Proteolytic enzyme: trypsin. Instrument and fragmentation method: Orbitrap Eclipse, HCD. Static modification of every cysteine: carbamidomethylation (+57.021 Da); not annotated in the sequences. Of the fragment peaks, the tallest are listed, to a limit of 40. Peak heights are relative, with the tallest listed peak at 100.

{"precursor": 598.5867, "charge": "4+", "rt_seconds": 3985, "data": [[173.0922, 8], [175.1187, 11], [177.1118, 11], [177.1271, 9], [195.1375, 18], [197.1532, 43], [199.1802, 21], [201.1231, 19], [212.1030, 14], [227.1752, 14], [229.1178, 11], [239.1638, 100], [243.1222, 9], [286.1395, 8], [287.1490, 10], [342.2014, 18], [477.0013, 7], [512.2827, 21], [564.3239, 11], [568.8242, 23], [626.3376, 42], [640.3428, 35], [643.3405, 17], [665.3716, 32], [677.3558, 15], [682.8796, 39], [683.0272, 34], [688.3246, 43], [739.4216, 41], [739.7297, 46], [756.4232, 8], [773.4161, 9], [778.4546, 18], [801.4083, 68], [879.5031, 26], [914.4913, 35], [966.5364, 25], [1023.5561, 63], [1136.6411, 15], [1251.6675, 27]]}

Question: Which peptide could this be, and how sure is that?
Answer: SAKAASGDLIIIDLGSTLTNFKR
Match probability: 0.99
Other contenders: nothing close

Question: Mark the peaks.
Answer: 175.1187 y1+, 199.1802 internal-LI-CO, 201.1231 internal-DL-CO, 227.1752 internal-LI, 229.1178 internal-DL, 286.1395 internal-GDL, 287.1490 b7++, 342.2014 internal-DLI, 512.2827 y9++, 564.3239 y4+, 568.8242 y10++, 626.3376 y11++, 665.3716 y5+, 682.8796 y12++, 688.3246 b8+, 739.4216 y13++, 773.4161 a9+, 778.4546 y6+, 801.4083 b9+, 879.5031 y7+, 914.4913 b10+, 966.5364 y8+, 1023.5561 y9+, 1136.6411 y10+, 1251.6675 y11+

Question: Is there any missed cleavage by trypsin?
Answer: 2 left uncut: after K3 and K22.

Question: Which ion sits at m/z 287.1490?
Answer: The peak at m/z 287.1490 is b7++: the first 7 residues (SAKAASG), charge 2+.

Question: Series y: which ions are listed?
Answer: y1, y4, y5, y6, y7, y8, y9, y10, y11, y12 and y13.